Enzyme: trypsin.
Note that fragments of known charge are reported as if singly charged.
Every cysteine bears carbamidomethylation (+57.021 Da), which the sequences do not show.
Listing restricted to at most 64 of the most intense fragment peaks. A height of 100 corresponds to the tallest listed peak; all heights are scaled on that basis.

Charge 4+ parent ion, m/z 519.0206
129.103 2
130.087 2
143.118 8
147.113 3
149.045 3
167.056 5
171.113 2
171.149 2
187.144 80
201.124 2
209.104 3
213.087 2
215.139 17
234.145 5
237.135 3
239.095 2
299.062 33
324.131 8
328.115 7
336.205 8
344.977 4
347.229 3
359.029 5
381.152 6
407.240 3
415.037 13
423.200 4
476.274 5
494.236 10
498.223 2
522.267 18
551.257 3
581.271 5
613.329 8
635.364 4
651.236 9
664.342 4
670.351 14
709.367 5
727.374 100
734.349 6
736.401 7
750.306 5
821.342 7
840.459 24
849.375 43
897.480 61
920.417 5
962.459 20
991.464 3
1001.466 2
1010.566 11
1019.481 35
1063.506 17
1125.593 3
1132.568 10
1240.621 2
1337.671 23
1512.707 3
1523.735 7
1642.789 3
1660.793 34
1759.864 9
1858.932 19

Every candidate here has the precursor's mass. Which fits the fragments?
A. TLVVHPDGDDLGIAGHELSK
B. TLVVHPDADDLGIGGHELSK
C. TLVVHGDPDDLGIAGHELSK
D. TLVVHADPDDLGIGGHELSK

D, sequence TLVVHADPDDLGIGGHELSK. The counts of b and y ions that match are 11 for A, 18 for B, 11 for C and 20 for D.

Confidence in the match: 99%
Marked peaks: y(1)-H2O+ at 129.10; y(1)-NH3+ at 130.09; internal LG-CO at 143.12; y(1)+ at 147.11; internal LG at 171.11; a(2)+ at 187.14; internal LS at 201.12; internal HA at 209.10; internal DP at 213.09; b(2)+ at 215.14; y(2)+ at 234.15; internal VH at 237.14; internal HAD at 324.13; internal DPD at 328.12; internal VVH at 336.21; y(3)+ at 347.23; internal GGHE at 381.15; internal VVHA at 407.24; internal VHAD at 423.20; y(4)+ at 476.27; internal PDDLG at 498.22; y(5)+ at 613.33; y(6)+ at 670.35; y(7)-H2O+ at 709.37; y(7)+ at 727.37; b(7)+ at 736.40; y(8)+ at 840.46; y(9)+ at 897.48; y(10)+ at 1010.57; b(10)+ at 1063.51; y(11)+ at 1125.59; y(12)+ at 1240.62; y(13)+ at 1337.67; y(15)+ at 1523.74; y(16)-H2O+ at 1642.79; y(16)+ at 1660.79; y(17)+ at 1759.86; y(18)+ at 1858.93